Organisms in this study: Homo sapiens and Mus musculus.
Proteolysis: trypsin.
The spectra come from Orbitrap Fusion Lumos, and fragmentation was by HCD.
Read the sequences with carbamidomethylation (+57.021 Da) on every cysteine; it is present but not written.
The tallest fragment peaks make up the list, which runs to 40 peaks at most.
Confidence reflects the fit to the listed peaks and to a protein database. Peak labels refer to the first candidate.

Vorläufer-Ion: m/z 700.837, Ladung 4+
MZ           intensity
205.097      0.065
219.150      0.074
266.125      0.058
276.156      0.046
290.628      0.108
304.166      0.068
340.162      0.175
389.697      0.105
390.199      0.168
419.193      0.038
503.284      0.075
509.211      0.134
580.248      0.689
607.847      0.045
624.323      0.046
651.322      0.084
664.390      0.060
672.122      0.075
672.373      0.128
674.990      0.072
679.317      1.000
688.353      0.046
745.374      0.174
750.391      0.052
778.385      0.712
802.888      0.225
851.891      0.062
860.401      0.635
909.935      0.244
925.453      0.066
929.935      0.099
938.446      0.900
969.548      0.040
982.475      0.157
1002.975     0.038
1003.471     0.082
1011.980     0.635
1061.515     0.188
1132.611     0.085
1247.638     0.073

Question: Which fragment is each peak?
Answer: {"276.156": "y2 +EK", "390.199": "y3 +N", "503.284": "y4 +I", "969.548": "y8", "1132.611": "y9 +Y", "1247.638": "y10 +D", "624.323": "y10(2+)", "688.353": "y11(2+) +Q", "745.374": "y12(2+) +N", "802.888": "y13(2+) +D", "860.401": "y14(2+) +D", "909.935": "y15(2+) +V", "938.446": "y16(2+) +G", "1011.980": "y17(2+) +F", "674.990": "y17(3+)", "1061.515": "y18(2+) +V", "266.125": "b2 +HQ", "509.211": "b4 +DQ", "580.248": "b5 +A", "290.628": "b5(2+)", "679.317": "b6 +V", "340.162": "b6(2+)", "778.385": "b7 +V", "389.697": "b7(2+)", "925.453": "b8 +F", "982.475": "b9 +G", "851.891": "y14-NH3(2+)", "929.935": "y16-NH3(2+)", "1002.975": "y17-H2O(2+)", "1003.471": "y17-NH3(2+)", "651.322": "a6", "750.391": "a7", "205.097": "internal-FG", "304.166": "internal-VFG", "419.193": "internal-FGVD"}

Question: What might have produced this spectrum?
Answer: HQDQAVVFGVDDNQDYNRPVINEK (99%)

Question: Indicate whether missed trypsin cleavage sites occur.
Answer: Missed sites: 0.

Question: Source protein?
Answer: Isoform 2 of Centrosomal protein of 170 kDa (CEP170, Q5SW79-2, Homo sapiens), residues 419 to 442.